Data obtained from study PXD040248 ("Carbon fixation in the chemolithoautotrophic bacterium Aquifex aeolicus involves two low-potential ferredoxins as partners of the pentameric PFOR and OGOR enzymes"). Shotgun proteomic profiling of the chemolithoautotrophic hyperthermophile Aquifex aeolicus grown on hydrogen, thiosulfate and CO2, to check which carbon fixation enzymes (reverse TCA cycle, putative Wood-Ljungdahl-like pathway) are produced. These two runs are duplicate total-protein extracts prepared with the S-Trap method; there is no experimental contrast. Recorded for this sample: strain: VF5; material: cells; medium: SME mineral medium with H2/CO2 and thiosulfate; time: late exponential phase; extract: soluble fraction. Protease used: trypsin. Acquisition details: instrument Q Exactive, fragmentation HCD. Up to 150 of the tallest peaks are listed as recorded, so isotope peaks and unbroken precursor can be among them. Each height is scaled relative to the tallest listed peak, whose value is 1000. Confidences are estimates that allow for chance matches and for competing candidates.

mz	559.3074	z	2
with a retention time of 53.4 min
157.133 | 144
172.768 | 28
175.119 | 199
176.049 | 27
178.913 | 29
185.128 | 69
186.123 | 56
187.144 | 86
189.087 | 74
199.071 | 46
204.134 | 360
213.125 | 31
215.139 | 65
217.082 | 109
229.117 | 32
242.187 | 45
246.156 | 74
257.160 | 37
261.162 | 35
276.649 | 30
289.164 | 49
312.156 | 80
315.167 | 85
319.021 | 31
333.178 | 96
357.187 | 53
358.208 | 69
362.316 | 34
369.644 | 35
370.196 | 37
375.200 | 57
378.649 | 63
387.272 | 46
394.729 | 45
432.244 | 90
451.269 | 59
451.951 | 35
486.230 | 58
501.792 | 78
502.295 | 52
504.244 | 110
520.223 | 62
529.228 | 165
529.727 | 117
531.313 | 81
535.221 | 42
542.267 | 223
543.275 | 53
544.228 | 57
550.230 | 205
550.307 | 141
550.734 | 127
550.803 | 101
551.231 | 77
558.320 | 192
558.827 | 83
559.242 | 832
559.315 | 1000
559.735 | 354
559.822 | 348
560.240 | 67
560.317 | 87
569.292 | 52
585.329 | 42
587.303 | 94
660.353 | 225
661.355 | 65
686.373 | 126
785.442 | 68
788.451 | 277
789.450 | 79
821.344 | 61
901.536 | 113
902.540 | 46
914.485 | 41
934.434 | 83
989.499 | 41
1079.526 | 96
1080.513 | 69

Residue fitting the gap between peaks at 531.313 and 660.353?
Observed 129.040, residue mass 129.043, matched to glutamate (E).

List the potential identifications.
DTLKEVVEGK, 0.99

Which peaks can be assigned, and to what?
y2-H2O at 186.12, int TL-CO at 187.14, a2 at 189.09, b2-H2O at 199.07, y2 at 204.13, int TL at 215.14, b2 at 217.08, int EV at 229.12, int LK at 242.19, b3-H2O at 312.16, y3-H2O at 315.17, y3 at 333.18, y7++ at 394.73, y4 at 432.24, y8++ at 451.27, y9++ at 501.79, y9++ iso1 at 502.30, y5 at 531.31, parent-H2O++ at 550.31, b5-H2O at 569.29, b5 at 587.30, y6 at 660.35, y6 iso1 at 661.36, b6 at 686.37, b7 at 785.44, y7 at 788.45, y7 iso1 at 789.45, y8 at 901.54, y8 iso1 at 902.54, b8 at 914.49

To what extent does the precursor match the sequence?
With a calculated m/z of 559.3086, the error comes to -2.2 ppm.

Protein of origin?
2-C-methyl-D-erythritol 4-phosphate cytidylyltransferase (ispD, O67343), residues 122 to 131.

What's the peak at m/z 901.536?
The m/z 901.536 peak is y8, meaning the last 8 residues (LKEVVEGK), charge 1+.